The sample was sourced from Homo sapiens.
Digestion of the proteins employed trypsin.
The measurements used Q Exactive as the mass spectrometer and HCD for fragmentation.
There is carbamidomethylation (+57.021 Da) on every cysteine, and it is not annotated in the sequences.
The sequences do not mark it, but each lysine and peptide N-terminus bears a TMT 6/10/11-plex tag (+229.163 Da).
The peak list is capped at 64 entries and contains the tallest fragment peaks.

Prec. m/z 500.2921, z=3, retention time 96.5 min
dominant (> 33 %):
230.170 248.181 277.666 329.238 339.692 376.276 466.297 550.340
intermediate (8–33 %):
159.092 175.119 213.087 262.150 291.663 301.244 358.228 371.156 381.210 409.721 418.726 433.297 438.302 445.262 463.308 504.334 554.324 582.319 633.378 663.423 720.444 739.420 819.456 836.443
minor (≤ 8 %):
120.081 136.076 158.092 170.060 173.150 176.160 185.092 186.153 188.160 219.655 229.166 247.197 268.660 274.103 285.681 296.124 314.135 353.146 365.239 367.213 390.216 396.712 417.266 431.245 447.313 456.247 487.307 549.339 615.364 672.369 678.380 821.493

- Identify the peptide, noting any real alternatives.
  {"VHPDTGISSK": "99%"}

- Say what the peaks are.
  - y1, 376.276
- y2, 463.308
- y3, 550.340
- y4, 663.423
- y5, 720.444
- y6, 821.493
- b1, 329.238
- b2, 466.297
- b4, 678.380
- b4++, 339.692
- b5++, 390.216
- b6, 836.443
- b6++, 418.726
- b5-H2O++, 381.210
- b6-H2O++, 409.721
- a1, 301.244
- a2, 438.302
- PD-CO internal, 185.092
- PD internal, 213.087
- DTG internal, 274.103
- PDT-H2O internal, 296.124
- PDT internal, 314.135
- PDTG internal, 371.156
- cleaved tag, 230.170